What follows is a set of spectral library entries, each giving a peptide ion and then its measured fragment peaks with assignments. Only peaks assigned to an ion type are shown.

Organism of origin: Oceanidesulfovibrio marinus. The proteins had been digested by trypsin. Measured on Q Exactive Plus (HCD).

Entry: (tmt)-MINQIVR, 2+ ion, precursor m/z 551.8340
101.071,87 immonium Q
112.087,99 immonium R-NH3
158.092,164 y_1-NH3
175.119,999 y_1
230.170,608 intact tag
257.160,134 y_2-NH3
361.210,174 b_1
474.294,90 b_2
588.337,98 b_3
629.375,65 y_5
716.395,334 b_4
742.452,103 y_6
829.479,204 b_5
928.549,91 b_6
Estimated confidence: 99%

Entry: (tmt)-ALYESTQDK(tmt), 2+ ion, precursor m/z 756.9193
230.170,895 intact tag
273.212,164 a_1
301.207,521 b_1
376.275,999 y_1
386.295,86 a_2
414.290,417 b_2
491.302,145 y_2
549.359,52 a_3
577.353,206 b_3
619.361,91 y_3
706.396,278 b_4
720.408,104 y_4
747.914,197 prec-H2O^2+
793.428,74 b_5
807.439,225 y_5
894.477,47 b_6
936.482,166 y_6
1022.535,36 b_7
1099.544,212 y_7
1137.560,343 b_8
1212.629,173 y_8
Estimated confidence: 99%

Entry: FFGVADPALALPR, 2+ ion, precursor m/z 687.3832
120.081,752 immonium F
157.097,78 int(GV)
175.119,84 y_1
205.097,36 int(FG)
228.134,46 int(GVA)
255.144,49 y_2-NH3
267.149,629 a_2
272.171,136 y_2
282.180,21 int(PAL)
284.123,24 int(ADP)
295.143,343 b_2
304.165,61 int(FGV)
343.161,29 int(GVAD)
352.165,430 b_3
353.218,35 int(PALA)
369.236,42 y_7^2+
375.202,30 int(FGVA)
385.255,47 y_3
423.237,125 a_4
451.233,26 b_4
456.292,72 y_4
466.302,25 int(PALAL)
569.376,30 y_5
640.414,30 y_6
737.466,999 y_7
852.493,138 y_8
923.530,288 y_9
1022.605,37 y_10
1079.620,236 y_11
Estimated confidence: 99%

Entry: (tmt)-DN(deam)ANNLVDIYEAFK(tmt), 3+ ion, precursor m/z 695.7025
120.081,251 immonium F
136.076,529 immonium Y
230.170,332 intact tag
328.186,89 int(LVD)
376.275,837 y_1
460.223,341 b_2
523.344,999 y_2
531.260,97 b_3
594.381,884 y_3
645.305,168 b_4
723.423,517 y_4
759.346,806 b_5
872.431,337 b_6
886.481,406 y_5
971.499,179 b_7
1086.526,686 b_8
1114.597,159 y_7
1199.611,145 b_9
Estimated confidence: 98%

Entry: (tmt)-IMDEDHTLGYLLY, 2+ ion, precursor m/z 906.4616
110.072,99 immonium H
136.076,52 immonium Y
182.081,16 y_1
199.180,37 int(LL-CO)
215.138,14 int(TL)
221.092,21 int(GY)
227.175,42 int(LL)
230.170,56 intact tag
272.160,16 int(TLG)
277.154,24 y_2-H2O
295.165,54 y_2
315.259,14 a_1
334.176,108 int(LGY)
343.254,38 b_1
447.262,35 int(LGYL)
485.729,231 b_6^2+
527.247,290 b_7-H2O^2+
536.252,433 b_7^2+
583.789,133 b_8-H2O^2+
589.321,95 b_3
592.794,168 b_8^2+
612.300,117 y_10^2+
621.305,999 b_9^2+
693.832,83 b_10-H2O^2+
702.837,450 b_10^2+
718.365,33 b_4
750.375,31 b_11-H2O^2+
750.875,32 b_11-H2O^2+ isotope
759.378,130 b_11^2+
815.924,24 b_12^2+
833.390,142 b_5
970.450,67 b_6
1053.494,15 b_7-H2O
1071.494,22 b_7
1241.606,16 b_9
Estimated confidence: 99%